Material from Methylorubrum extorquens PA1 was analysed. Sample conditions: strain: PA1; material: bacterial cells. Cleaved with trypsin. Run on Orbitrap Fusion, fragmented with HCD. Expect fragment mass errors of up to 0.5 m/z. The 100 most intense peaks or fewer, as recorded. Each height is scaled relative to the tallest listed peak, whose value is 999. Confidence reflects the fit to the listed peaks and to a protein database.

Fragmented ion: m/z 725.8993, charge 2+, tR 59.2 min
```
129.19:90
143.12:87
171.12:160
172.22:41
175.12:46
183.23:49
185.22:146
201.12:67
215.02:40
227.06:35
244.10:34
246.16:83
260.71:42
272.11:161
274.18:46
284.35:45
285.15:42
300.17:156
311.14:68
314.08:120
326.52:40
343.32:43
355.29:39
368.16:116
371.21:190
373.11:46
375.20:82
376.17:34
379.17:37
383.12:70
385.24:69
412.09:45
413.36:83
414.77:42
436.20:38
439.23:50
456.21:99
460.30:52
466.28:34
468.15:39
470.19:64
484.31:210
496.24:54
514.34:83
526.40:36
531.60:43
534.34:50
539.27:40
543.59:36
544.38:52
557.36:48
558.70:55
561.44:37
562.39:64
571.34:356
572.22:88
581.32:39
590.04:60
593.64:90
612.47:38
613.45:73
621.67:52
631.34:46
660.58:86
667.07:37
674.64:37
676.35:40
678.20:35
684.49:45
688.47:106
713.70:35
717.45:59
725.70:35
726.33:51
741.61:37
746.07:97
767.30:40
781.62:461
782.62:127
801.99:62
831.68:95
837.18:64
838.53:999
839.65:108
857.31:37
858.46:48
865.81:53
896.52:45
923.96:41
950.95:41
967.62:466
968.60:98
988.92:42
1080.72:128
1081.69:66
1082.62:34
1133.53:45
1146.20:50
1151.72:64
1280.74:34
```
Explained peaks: 175.12 -> y1 +R | 246.16 -> y2 +A | 375.20 -> y3 +E | 571.34 -> y5 +PV | 684.49 -> y6 +L | 781.62 -> y7 +P | 838.53 -> y8 +G | 967.62 -> y9 +E | 1080.72 -> y10 +L | 1151.72 -> y11 +A | 1280.74 -> y12 +E | 676.35 -> y13^2 +A | 171.12 -> b2 +VA | 300.17 -> b3 +E | 371.21 -> b4 +A | 484.31 -> b5 +L | 613.45 -> b6 +E | 466.28 -> b5-18 | 143.12 -> a2 | 272.11 -> a3 | 343.32 -> a4 | 456.21 -> y4-18 or a5 | 572.22 -> y5 isotope | 782.62 -> y7 isotope | 839.65 -> y8 isotope | 968.60 -> y9 isotope | 1081.69 -> y10 isotope
Possible sequences:
* VAEALEGPLPVEAR - confident, 99%
PTMs: none
Elemental formula: C64H107N17O21
Error: +0.9 ppm
Backbone bonds with an ion: 12 of 13
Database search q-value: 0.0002
Protein's organism: Methylorubrum extorquens
Order not fixed by the main ion series: P10-V11